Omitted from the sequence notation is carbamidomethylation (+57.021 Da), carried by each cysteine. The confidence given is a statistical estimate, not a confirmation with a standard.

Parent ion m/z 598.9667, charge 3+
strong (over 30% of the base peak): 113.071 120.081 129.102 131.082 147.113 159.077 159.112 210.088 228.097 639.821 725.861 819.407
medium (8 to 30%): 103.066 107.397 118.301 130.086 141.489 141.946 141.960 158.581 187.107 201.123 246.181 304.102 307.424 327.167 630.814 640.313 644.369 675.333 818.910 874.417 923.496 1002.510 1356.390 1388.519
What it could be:
* GTSVTAFEKDDQGNVVK | 99%
Mods: none
Elemental formula: C76H123N21O29
Calculated mass: 1793.8796 Da
Mass error: -0.7 ppm
Explained intensity: 65%
Backbone bonds with an ion: 9 of 16
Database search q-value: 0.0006
Neutral mass: 1793.878 Da
Residues the ladder does not order: G1-T2, S3-V4, F7-E8, Q12-V15
Matched peaks:
  725.861 y13++
  639.821 y11++
  159.077 b2+
  131.082 a2+
  120.081 Imm-F
  147.113 y1+
  159.112 internal SV-CO
  228.097 b3-H2O+
  129.102 y1-H2O+
  327.167 b4-H2O+
  675.333 y12++
  1002.510 y9+
  874.417 y8+
  644.369 y6+
  201.123 internal VT
  818.910 y15++
  246.181 y2+
  187.107 internal SV
  130.086 y1-NH3+
  630.814 y11-H2O++

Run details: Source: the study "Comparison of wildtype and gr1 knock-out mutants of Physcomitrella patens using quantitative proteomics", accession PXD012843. Sample species: Physcomitrium patens. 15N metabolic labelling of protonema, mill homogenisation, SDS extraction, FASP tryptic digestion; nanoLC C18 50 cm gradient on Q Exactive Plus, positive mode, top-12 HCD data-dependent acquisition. Experimental condition: material: protonema; treatment: low light; mixed genotypes: wild type background (plastid roGFP2 sensor line) and gr1 knockout. Cleaved with trypsin. Fragmentation technique: HCD.